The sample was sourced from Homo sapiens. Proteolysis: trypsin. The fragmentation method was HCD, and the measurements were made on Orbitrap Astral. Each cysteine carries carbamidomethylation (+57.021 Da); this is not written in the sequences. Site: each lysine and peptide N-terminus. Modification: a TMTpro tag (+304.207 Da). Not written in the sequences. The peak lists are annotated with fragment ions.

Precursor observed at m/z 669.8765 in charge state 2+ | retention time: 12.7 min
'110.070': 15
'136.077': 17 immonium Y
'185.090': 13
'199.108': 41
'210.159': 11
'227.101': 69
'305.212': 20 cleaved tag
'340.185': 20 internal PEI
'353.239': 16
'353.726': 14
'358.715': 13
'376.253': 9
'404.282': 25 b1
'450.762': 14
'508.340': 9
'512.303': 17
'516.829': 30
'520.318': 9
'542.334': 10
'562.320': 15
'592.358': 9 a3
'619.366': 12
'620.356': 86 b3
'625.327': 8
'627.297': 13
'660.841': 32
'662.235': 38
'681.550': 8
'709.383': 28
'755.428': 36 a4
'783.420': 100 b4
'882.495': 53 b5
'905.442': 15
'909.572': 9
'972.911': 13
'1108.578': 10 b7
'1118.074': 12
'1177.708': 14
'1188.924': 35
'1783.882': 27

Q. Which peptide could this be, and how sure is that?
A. VSEYVPEIV (strong)

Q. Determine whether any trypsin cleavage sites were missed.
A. None present.